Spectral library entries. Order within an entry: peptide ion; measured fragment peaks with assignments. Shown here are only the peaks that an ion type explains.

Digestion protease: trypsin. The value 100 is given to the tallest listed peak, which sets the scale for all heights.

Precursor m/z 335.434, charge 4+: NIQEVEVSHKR
101.071 19 imm. Q
102.055 38 imm. E
110.071 29 imm. H
112.087 6 imm. R-NH3
175.119 49 y1
197.104 6 int. SH-CO
200.139 33 a2
201.123 37 int. EV-CO
211.108 10 b2-NH3
220.640 25 y3++
225.098 11 int. SH
228.135 13 b2
229.119 8 int. EV
230.113 8 int. QE-CO
240.097 6 int. QE-H2O
246.638 7 y8++++
258.109 18 int. QE
264.156 33 y4++
286.187 7 y2-NH3
303.213 30 y2
313.691 22 y5++
356.190 17 b3
369.206 100 y6-H2O++
378.210 27 y6++
485.236 9 b4
527.304 65 y4
626.371 8 y5
Confidence: 99%

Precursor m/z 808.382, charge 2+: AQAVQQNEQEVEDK
129.102 6 y1-H2O
130.086 2 y1-NH3
143.118 3 int. AV-CO
147.113 3 y1
171.113 4 int. AV
183.076 19 b2-NH3
200.103 79 b2
228.134 3 int. VQ
254.114 3 b3-NH3
257.126 3 int. QQ
262.139 20 y2
271.140 100 b3
299.171 16 int. QAV
342.214 13 a4
353.182 3 b4-NH3
370.208 20 b4
373.171 17 y3-H2O
391.183 15 y3
490.251 13 y4
498.267 4 b5
614.775 6 y10-H2O++
619.294 13 y5
747.354 14 y6
876.400 10 y7
990.434 31 y8
1101.473 18 y9-NH3
1118.495 33 y9
1228.544 6 y10-H2O
1229.529 40 y10-NH3
1246.554 41 y10
1345.615 22 y11
Confidence: 99%